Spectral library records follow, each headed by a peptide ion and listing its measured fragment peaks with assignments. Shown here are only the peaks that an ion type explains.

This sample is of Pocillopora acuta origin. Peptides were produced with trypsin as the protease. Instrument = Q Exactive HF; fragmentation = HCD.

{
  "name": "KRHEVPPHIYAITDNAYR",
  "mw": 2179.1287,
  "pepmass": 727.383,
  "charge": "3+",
  "mz": [175.119, 374.216, 491.274, 523.266, 547.817, 629.342, 650.370, 721.370, 739.335, 765.892, 852.423, 870.934, 923.459, 981.521, 1086.522, 1199.599],
  "intensity": [398, 173, 956, 219, 390, 187, 347, 155, 168, 361, 490, 217, 436, 244, 1000, 331],
  "label": ["y1", "b6^2", "b8^2", "y4", "b9^2", "b10^2", "b5", "prec-H2O^3", "y6", "y13^2", "y7", "y15-H2O^2", "y8", "b8", "y9", "y10"]
}
Reliability: 99%

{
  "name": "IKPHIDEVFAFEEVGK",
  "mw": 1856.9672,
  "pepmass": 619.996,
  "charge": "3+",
  "mz": [129.102, 130.087, 147.113, 187.107, 204.134, 242.186, 303.203, 406.160, 417.231, 432.246, 463.229, 561.289, 691.344, 708.356, 778.402, 779.392, 808.901, 819.424, 833.449, 847.436, 926.460, 932.524, 1382.679],
  "intensity": [1000, 75, 118, 62, 167, 70, 115, 72, 73, 99, 90, 148, 157, 316, 71, 313, 52, 56, 109, 80, 211, 134, 55],
  "label": ["y1-H2O", "y1-NH3", "y1", "y2-NH3", "y2", "b2", "y3", "int FEE", "b7^2", "y4", "int PHID", "y5", "int PHIDEV", "y6", "b13^2", "y7", "y14^2", "b14-NH3^2", "b7", "b15-H2O^2", "y8", "b8", "y12"]
}
Reliability: 99%

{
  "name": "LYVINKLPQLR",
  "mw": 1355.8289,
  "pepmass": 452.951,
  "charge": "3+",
  "mz": [101.071, 136.076, 175.119, 249.160, 277.154, 339.203, 356.229, 377.751, 434.771, 491.322, 496.292, 513.314, 540.849, 622.373, 626.400, 754.495, 868.536, 981.619],
  "intensity": [94, 965, 177, 582, 234, 75, 121, 54, 116, 100, 65, 1000, 136, 53, 354, 212, 383, 92],
  "label": ["imm. Q", "imm. Y", "y1", "a2", "b2", "int LPQ", "int INK", "y6^2", "y7^2", "y8^2", "y4-NH3", "y4", "y9^2", "y10^2", "y5", "y6", "y7", "y8"]
}
Reliability: 99%

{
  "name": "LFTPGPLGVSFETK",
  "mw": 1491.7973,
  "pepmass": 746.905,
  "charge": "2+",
  "mz": [120.081, 129.102, 130.087, 147.113, 233.165, 248.160, 261.160, 362.208, 489.269, 566.306, 607.823, 611.301, 616.832, 767.393, 880.472, 959.515, 977.532, 1034.554, 1131.605],
  "intensity": [885, 1000, 91, 174, 380, 131, 429, 100, 193, 352, 84, 143, 131, 258, 101, 116, 175, 232, 402],
  "label": ["imm. F", "y1-H2O", "y1-NH3", "y1", "a2", "y2", "b2", "b3", "y9^2", "y11^2", "y12-H2O^2", "y5", "y12^2", "y7", "y8", "y9-H2O", "y9", "y10", "y11"]
}
Reliability: 99%